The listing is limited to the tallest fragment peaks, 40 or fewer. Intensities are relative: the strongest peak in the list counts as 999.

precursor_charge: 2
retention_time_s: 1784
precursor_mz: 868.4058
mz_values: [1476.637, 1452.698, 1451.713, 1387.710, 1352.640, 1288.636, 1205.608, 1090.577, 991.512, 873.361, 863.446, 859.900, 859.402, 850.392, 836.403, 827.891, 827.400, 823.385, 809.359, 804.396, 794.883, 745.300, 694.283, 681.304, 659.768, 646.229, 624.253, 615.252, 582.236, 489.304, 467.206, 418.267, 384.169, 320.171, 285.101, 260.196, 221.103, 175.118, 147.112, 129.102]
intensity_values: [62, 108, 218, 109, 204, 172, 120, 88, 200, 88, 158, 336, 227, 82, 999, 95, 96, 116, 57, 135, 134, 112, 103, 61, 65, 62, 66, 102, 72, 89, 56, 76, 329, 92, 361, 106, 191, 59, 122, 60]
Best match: M(+15.99)HVM(+15.99)DVQGSTEASAIK - 0.99
PTMs: oxidation on M1 and oxidation on M4
Calculated monoisotopic mass: 1734.7917 Da
Bond coverage: 11 of 15
Protein: Protein disulfide-isomerase A4 (Pdia4, P38659)
Position in protein: 369-384
Annotation: 147.112 [y1], 260.196 [y2], 418.267 [y4], 489.304 [y5], 863.446 [y9], 991.512 [y10], 1090.577 [y11], 1205.608 [y12], 1352.640 [y13], 1451.713 [y14], 794.883 [y15^2+], 285.101 [b2], 384.169 [b3], 646.229 [b5], 745.300 [b6], 873.361 [b7], 624.253 [b11^2+], 659.768 [b12^2+], 129.102 [y1-18], 1288.636 [y13-64], 1387.710 [y14-64], 221.103 [b2-64], 320.171 [b3-64], 467.206 [b4-64], 582.236 [b5-64], 681.304 [b6-64], 809.359 [b7-64], 615.252 [b11-18^2+], 694.283 [b13-18^2+], 836.403 [p-64^2+], 859.402 [p-18^2+], 859.900 [p-17^2+]

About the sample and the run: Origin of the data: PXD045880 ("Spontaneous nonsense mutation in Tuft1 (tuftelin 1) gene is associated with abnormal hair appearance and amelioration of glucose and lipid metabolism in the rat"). The sample analysed here came from Rattus norvegicus. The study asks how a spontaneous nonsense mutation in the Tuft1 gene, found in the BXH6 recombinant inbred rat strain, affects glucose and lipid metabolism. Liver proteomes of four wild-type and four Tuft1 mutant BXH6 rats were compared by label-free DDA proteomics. Recorded for this sample: strain: BXH6 recombinant inbred; material: liver; genotype: wild type. Protein cleavage by trypsin. Instrument used: Orbitrap Exploris 480. Fragmentation used: HCD.